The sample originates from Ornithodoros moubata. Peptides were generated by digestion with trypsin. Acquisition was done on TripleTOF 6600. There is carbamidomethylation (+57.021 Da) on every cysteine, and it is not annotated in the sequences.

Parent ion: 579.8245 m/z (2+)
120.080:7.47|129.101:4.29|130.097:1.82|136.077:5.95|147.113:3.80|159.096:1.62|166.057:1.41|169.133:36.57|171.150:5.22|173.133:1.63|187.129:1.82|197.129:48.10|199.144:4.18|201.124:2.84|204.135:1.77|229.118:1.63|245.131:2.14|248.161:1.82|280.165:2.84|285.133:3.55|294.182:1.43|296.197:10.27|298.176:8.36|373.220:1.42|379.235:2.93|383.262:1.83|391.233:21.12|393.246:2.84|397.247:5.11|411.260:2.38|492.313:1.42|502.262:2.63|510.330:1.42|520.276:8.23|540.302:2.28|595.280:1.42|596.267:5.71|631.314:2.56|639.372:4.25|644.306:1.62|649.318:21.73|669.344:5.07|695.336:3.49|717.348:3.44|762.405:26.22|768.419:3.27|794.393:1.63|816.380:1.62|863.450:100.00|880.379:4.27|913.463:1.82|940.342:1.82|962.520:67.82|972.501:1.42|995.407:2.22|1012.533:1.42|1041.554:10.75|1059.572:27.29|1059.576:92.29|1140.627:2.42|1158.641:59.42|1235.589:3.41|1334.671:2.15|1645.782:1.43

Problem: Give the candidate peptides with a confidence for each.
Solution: VPVTIEEPFK (near certain, 99%)

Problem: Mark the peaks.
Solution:
immonium F 120.08
y1-H2O 129.10
y1 147.11
a2 169.13
b2 197.13
internal-VT 201.12
internal-PF 245.13
internal-PVT-H2O 280.17
y2 294.18
b3 296.20
internal-PVT 298.18
b4-H2O 379.24
y3 391.23
b4 397.25
internal-PVTI 411.26
b5-H2O 492.31
y4-H2O 502.26
b5 510.33
y4 520.28
internal-PVTIE 540.30
y5-H2O 631.31
b6 639.37
y5 649.32
internal-PVTIEE 669.34
y6 762.41
b7 768.42
y7 863.45
y8 962.52
b9 1012.53
y9-H2O 1041.55
y9 1059.57
precursor 1158.64

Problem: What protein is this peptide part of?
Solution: Vitellogenin-1 (A0A1Z5LIL2), residues 1035 to 1044.

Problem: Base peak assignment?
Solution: Identity of m/z 863.450: y7 - the last 7 residues (TIEEPFK), charge 1+.